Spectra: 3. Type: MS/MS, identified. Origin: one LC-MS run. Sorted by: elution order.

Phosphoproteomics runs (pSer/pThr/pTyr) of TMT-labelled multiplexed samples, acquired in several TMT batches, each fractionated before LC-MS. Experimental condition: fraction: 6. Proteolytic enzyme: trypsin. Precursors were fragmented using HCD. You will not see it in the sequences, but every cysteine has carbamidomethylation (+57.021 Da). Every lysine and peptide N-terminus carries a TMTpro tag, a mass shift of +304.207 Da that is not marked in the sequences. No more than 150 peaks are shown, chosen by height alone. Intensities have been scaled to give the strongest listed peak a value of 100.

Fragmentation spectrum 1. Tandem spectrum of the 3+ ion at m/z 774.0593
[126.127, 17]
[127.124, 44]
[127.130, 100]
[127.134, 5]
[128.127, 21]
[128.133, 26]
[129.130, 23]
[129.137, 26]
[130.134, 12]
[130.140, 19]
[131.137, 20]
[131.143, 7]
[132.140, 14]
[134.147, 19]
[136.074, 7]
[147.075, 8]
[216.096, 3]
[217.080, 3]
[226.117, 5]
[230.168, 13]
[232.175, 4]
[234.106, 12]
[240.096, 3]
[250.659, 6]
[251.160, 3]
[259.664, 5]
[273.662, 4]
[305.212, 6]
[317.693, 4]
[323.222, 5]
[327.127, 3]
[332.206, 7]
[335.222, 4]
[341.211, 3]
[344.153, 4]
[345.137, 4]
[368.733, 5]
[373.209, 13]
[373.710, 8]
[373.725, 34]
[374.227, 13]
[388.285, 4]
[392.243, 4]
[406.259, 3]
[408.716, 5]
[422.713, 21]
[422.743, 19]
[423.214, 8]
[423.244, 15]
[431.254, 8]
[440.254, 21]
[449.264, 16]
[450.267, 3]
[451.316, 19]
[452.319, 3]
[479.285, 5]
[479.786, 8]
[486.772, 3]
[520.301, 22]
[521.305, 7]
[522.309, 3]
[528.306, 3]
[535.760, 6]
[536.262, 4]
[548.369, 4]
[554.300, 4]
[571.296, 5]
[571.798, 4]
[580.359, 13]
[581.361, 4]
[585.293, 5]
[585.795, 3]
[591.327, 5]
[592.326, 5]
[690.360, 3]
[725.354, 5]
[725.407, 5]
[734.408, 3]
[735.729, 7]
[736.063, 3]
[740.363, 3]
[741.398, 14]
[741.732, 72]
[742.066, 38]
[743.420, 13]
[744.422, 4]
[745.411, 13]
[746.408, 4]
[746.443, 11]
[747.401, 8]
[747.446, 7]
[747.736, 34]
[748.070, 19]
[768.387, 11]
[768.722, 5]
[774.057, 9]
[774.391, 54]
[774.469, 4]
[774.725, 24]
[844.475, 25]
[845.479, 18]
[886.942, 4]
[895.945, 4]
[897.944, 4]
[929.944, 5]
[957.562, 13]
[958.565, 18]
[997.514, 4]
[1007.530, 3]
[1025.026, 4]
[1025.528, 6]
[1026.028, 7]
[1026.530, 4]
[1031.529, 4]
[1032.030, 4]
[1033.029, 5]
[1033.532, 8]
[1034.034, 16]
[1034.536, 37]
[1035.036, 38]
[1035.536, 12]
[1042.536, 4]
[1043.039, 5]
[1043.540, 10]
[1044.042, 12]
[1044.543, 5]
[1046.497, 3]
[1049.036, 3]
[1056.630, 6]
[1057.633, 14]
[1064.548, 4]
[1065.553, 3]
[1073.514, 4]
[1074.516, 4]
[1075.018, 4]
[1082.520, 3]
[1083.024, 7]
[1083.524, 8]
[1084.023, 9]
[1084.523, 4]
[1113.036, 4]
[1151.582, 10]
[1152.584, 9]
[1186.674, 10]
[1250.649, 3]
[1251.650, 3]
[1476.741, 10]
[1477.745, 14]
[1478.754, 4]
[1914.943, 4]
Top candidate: TTRT[+79.9663]PEVSGYTYEK
Certainty: 98%
Labelled peaks: 127.130 [reporter], 127.124 [reporter], 373.725 [b4-H3PO4++], 129.137 [reporter], 128.133 [reporter], 844.475 [y4], 129.130 [reporter], 422.713 [b4++], 128.127 [reporter], 131.137 [reporter], 451.316 [y1], 134.147 [reporter], 130.140 [reporter], 845.479 [y4 isotope], 126.127 [reporter], 741.398 [precursor-H3PO4+++], 1477.745 [y10 isotope], 132.140 [reporter], 374.227 [b4-H3PO4++ isotope], 743.420 [y3], 580.359 [y2], 130.134 [reporter], 746.443 [b4-H3PO4], 768.387 [precursor-NH3+++], 1476.741 [y10], 1151.582 [y7], 1152.584 [y7 isotope], 774.057 [precursor+++], 423.214 [b4++ isotope], 747.446 [b4-H3PO4 isotope], 131.143 [reporter], 136.074 [imm(Y)], 332.206 [b3++], 305.212 [tag ion], 535.760 [b6++], 725.407 [y3-H2O], 127.134 [reporter], 768.722 [precursor-NH3+++ isotope], 585.293 [b7++], 581.361 [y2 isotope], 536.262 [b6++ isotope], 1064.548 [y6], 1478.754 [y10 2nd isotope], 744.422 [y3 isotope], 1251.650 [y8 isotope], 1065.553 [y6 isotope], 452.319 [y1 isotope], 486.772 [b6-H3PO4++], 1250.649 [y8], 1007.530 [y5], 585.795 [b7++ isotope], 406.259 [b1]

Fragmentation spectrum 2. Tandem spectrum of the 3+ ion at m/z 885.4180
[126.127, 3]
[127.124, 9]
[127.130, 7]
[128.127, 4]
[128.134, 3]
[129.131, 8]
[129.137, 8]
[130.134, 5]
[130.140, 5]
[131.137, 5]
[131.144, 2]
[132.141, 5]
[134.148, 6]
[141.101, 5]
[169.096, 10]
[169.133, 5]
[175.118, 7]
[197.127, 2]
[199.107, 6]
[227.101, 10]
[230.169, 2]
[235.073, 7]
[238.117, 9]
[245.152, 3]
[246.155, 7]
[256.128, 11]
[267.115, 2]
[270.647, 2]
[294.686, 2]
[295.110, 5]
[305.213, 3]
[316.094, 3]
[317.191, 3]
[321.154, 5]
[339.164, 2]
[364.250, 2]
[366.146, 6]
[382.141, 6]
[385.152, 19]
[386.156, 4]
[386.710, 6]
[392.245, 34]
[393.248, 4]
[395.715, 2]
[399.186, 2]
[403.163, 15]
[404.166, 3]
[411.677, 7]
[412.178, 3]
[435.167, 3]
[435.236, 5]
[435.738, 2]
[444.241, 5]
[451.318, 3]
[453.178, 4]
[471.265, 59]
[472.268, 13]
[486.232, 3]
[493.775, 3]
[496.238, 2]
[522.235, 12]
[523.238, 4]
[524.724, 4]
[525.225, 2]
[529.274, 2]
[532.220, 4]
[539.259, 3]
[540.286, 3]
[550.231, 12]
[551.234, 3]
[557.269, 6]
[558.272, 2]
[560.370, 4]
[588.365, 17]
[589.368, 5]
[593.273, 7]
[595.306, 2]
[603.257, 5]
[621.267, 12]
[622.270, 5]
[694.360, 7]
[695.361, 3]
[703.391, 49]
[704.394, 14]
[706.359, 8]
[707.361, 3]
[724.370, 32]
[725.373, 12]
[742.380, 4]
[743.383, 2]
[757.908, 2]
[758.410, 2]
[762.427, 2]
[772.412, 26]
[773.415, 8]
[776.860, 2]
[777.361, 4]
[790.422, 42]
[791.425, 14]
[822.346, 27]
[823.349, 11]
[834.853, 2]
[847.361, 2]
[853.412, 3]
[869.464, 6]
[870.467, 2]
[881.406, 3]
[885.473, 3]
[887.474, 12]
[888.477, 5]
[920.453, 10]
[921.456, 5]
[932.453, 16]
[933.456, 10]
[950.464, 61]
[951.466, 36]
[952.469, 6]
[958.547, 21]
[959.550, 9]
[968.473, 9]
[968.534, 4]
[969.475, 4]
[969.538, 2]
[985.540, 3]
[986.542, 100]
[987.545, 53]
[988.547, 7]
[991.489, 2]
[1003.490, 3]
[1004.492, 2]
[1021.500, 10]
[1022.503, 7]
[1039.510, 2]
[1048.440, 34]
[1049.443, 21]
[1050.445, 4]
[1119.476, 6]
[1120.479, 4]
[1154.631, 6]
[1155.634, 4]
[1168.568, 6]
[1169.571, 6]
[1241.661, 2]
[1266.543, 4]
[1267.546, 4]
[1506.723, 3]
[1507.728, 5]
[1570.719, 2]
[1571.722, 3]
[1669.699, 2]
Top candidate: SPVDSPVPASM[+15.9949]FAPEPSS[+79.9663]PGAAR
Certainty: 95%
Labelled peaks: 986.542 [b7], 950.464 [y10-H3PO4], 471.265 [y5], 987.545 [b7 isotope], 703.391 [b4], 790.422 [b5], 951.466 [y10-H3PO4 isotope], 392.245 [b1], 1048.440 [y10], 724.370 [y8-H3PO4], 822.346 [y8], 772.412 [b5-H2O], 958.547 [a7], 1049.443 [y10 isotope], 588.365 [b3], 403.163 [y8-NH3++], 791.425 [b5 isotope], 704.394 [b4 isotope], 472.268 [y5 isotope], 621.267 [internal PASM[+15.9949]FA], 887.474 [b6], 725.373 [y8-H3PO4 isotope], 550.231 [internal PASM[+15.9949]F], 256.128 [internal PAS], 823.349 [y8 isotope], 1021.500 [y11-H3PO4], 169.096 [internal PA], 227.101 [internal PE], 959.550 [a7 isotope], 238.117 [internal PAS-H2O], 127.124 [reporter], 773.415 [b5-H2O isotope], 129.131 [reporter], 129.137 [reporter], 246.155 [y2], 127.130 [reporter], 235.073 [internal SM[+15.9949]], 175.118 [y1], 988.547 [b7 2nd isotope], 1022.503 [y11-H3PO4 isotope], 411.677 [y8++], 199.107 [internal PE-CO], 382.141 [internal SM[+15.9949]F], 1168.568 [y12-H3PO4], 134.148 [reporter], 869.464 [b6-H2O], 1119.476 [y11], 366.146 [internal M[+15.9949]FA], 1154.631 [b9], 1169.571 [y12-H3PO4 isotope], 952.469 [y10-H3PO4 2nd isotope], 130.140 [reporter], 295.110 [internal M[+15.9949]F], 141.101 [internal PA-CO], 888.477 [b6 isotope], 130.134 [reporter], 131.137 [reporter], 169.133 [internal PV-CO], 622.270 [internal PASM[+15.9949]FA isotope], 132.141 [reporter], 589.368 [b3 isotope], 128.127 [reporter], 1155.634 [b9 isotope], 453.178 [internal ASM[+15.9949]F], 1266.543 [y12], 524.724 [y10++], 968.534 [b7-H2O], 1120.479 [y11 isotope], 393.248 [b1 isotope], 560.370 [a3], 1050.445 [y10 2nd isotope], 1267.546 [y12 isotope], 551.234 [internal PASM[+15.9949]F isotope], 853.412 [y9-H3PO4], 540.286 [y6-H3PO4], 126.127 [reporter], 305.213 [tag ion], 128.134 [reporter], 412.178 [y8++ isotope], 1571.722 [y16-H3PO4 isotope], 317.191 [y3], 131.144 [reporter], 969.538 [b7-H2O isotope], 399.186 [internal PVDS], 1570.719 [y16-H3PO4], 525.225 [y10++ isotope], 762.427 [a5], 595.306 [internal PVDSPV], 1241.661 [b10], 270.647 [y6-H3PO4++], 364.250 [a1], 870.467 [b6-H2O isotope], 197.127 [internal PV], 496.238 [internal PVDSP], 834.853 [y16++], 267.115 [internal M[+15.9949]F-CO]

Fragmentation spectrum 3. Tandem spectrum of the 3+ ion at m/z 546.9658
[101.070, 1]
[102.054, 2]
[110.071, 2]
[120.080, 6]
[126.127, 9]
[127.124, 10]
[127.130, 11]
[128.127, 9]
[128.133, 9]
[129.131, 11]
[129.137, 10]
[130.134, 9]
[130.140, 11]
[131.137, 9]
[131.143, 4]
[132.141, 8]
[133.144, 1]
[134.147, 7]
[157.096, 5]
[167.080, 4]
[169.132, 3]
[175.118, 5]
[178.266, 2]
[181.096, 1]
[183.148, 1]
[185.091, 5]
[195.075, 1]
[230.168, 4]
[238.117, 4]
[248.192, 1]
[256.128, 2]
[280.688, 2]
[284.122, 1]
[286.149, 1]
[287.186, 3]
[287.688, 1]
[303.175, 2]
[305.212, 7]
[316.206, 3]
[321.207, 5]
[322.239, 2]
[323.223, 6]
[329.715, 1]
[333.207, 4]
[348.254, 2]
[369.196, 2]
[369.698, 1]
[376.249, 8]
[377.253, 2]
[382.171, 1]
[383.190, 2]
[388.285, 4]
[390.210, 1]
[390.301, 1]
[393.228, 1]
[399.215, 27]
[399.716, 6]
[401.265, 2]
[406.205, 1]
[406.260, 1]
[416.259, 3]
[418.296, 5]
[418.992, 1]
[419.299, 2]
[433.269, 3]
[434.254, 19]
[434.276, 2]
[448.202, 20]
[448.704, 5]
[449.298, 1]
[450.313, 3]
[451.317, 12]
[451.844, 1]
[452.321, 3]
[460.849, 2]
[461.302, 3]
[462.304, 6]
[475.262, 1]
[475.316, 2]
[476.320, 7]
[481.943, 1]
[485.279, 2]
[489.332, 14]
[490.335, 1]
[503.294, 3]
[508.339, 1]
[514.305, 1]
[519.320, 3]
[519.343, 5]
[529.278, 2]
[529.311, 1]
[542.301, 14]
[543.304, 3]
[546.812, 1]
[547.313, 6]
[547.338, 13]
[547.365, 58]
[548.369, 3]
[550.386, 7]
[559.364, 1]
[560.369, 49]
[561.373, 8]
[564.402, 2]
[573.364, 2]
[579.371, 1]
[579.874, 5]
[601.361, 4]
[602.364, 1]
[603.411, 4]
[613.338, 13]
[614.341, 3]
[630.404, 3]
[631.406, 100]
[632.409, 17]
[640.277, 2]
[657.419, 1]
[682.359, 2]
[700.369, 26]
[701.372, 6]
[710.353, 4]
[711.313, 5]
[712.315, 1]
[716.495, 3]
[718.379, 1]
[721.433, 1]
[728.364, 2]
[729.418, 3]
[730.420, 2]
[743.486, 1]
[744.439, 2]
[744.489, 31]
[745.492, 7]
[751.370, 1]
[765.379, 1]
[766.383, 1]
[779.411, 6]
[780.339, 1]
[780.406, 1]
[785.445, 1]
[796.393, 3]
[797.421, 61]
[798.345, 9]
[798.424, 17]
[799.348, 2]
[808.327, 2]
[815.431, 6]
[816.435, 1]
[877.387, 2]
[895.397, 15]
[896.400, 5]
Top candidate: ALAALPSAGS[+79.9663]LQR
Certainty: 95%
Labelled peaks: 631.406 [b4], 797.421 [y8-H3PO4], 560.369 [b3], 744.489 [b5], 399.215 [y8-H3PO4++], 700.369 [y7-H3PO4], 448.202 [y8++], 632.409 [b4 isotope], 798.424 [y8-H3PO4 isotope], 895.397 [y8], 542.301 [y5-H3PO4], 489.332 [b2], 613.338 [y6-H3PO4], 127.130 [reporter], 130.140 [reporter], 129.131 [reporter], 127.124 [reporter], 129.137 [reporter], 798.345 [y7], 128.133 [reporter], 131.137 [reporter], 126.127 [reporter], 128.127 [reporter], 130.134 [reporter], 132.141 [reporter], 561.373 [b3 isotope], 376.249 [b1], 305.212 [tag ion], 134.147 [reporter], 745.492 [b5 isotope], 701.372 [y7-H3PO4 isotope], 399.716 [y8-H3PO4++ isotope], 185.091 [internal PS], 448.704 [y8++ isotope], 175.118 [y1], 896.400 [y8 isotope], 157.096 [internal PS-CO], 711.313 [y6], 603.411 [a4], 167.080 [internal PS-H2O], 131.143 [reporter], 238.117 [internal PSA-H2O], 614.341 [y6-H3PO4 isotope], 416.259 [y3], 716.495 [a5], 543.304 [y5-H3PO4 isotope], 877.387 [y8-H2O], 799.348 [y7 isotope], 640.277 [y5], 256.128 [internal PSA], 485.279 [y4-H3PO4], 303.175 [y2], 377.253 [b1 isotope], 348.254 [a1], 490.335 [b2 isotope], 133.144 [reporter], 780.339 [y7-H2O], 514.305 [precursor-H3PO4+++], 712.315 [y6 isotope], 101.070 [imm(Q)], 286.149 [y2-NH3]